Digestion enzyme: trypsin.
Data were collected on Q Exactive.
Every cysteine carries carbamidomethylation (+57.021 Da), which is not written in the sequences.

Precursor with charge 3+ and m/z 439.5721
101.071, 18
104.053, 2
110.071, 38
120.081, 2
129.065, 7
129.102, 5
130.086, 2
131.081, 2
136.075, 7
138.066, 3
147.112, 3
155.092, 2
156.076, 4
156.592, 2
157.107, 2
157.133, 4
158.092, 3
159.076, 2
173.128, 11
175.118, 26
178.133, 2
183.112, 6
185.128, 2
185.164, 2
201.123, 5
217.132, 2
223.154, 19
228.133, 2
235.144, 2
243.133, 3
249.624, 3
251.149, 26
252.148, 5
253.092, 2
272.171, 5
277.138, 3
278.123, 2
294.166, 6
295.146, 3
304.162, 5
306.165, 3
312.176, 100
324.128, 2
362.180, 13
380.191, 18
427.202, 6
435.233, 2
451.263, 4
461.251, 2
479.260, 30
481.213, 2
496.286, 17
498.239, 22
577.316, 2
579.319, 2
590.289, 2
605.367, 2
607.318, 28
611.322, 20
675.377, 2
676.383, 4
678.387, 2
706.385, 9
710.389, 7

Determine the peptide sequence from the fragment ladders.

For precursor m/z 439.5721 and charge 3+: neutral mass 1315.694 Da.

In the y series, reading runs from the C-terminus and begins at water plus a proton (19.018):
y1 175.118: +156.100 = R
y2 312.176: +137.058 = H
y3 427.202: +115.026 = D
y4 498.239: +71.037 = A
y5 611.322: +113.083 = L/I
y6 710.389: +99.067 = V
Remaining mass between the last y ion and MH+: 606.31 = a stretch of undetermined residues

Reading from the N-terminal end, the b series starts at a proton (1.007):
b2 251.149: +250.142 = a mass that would fit H + L/I
b3 380.191: +129.042 = E
b4 479.260: +99.069 = V
b5 607.318: +128.058 = Q
b6 706.385: +99.067 = V

Combined: [250.142 Da]EVQVLADHR. These steps give only the mass of each gap. Each L may be isoleucine.

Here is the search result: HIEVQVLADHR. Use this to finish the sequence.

HI weighs 250.143, for the gap of 250.142.
Whole peptide: calculated 1315.700 Da, measured 1315.694.

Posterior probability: 0.99
Assigned peaks: 175.118 is y1, 312.176 is y2, 156.592 is y2 2+, 427.202 is y3, 498.239 is y4, 249.624 is y4 2+, 611.322 is y5, 306.165 is y5 2+, 710.389 is y6, 251.149 is b2, 380.191 is b3, 479.260 is b4, 607.318 is b5, 304.162 is b5 2+, 706.385 is b6, 157.107 is y1-H2O, 158.092 is y1-NH3, 294.166 is y2-H2O, 481.213 is y4-NH3, 362.180 is b3-H2O, 461.251 is b4-H2O, 590.289 is b5-NH3, 223.154 is a2, 451.263 is a4, 579.319 is a5, 678.387 is a6, 157.133 is internal LA-CO, 185.128 is internal LA, 228.133 is internal VQ, 243.133 is internal IE, 253.092 is internal DH, 324.128 is internal ADH, 101.071 is immonium Q, 110.071 is immonium H